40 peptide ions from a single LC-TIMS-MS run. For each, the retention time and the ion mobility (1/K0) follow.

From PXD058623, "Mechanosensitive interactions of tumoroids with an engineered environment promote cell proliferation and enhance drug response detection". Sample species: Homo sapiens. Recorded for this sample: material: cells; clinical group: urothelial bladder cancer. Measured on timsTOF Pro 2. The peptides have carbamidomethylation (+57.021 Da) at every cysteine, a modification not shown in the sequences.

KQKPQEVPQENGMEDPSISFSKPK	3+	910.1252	16.5	1.036
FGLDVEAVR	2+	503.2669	28.5	0.803
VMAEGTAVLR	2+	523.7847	17.1	0.836
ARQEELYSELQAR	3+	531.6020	18.7	0.789
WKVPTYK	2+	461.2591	17.1	0.776
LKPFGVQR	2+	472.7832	12.9	0.803
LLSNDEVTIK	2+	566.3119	19.6	0.855
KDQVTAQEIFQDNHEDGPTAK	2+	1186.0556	17.8	1.225
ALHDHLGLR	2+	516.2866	10.8	0.838
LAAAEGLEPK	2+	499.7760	15.0	0.826
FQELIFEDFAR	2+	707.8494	38.1	0.965
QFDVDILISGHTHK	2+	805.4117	29.3	1.066
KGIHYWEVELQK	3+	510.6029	22.4	0.796
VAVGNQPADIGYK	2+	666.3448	16.3	0.933
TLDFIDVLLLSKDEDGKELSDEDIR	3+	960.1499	40.8	1.104
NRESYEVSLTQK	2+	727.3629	13.2	0.952
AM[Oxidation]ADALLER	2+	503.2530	17.0	0.814
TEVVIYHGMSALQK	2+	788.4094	22.7	1.056
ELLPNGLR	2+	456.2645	23.4	0.791
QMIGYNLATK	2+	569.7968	21.8	0.877
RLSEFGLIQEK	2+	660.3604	23.9	0.933
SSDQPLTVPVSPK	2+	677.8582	20.6	0.955
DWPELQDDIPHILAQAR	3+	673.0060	38.6	0.882
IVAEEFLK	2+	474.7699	27.1	0.805
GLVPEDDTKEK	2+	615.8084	10.3	0.903
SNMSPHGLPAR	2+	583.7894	10.0	0.845
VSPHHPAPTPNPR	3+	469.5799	6.2	0.781
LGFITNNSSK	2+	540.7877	19.3	0.828
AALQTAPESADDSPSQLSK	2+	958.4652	16.0	1.078
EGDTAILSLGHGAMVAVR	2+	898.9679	30.9	1.142
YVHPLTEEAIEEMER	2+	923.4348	28.6	1.082
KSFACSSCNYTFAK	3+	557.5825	20.1	0.761
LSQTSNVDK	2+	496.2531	6.2	0.774
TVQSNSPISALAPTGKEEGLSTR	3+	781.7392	25.0	0.917
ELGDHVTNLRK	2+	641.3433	9.6	0.888
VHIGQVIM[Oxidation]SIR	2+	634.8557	23.6	0.917
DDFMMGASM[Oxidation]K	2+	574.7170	19.7	0.855
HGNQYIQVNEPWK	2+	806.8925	21.8	0.990
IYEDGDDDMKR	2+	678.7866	8.5	0.919
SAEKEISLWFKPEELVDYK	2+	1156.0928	35.2	1.228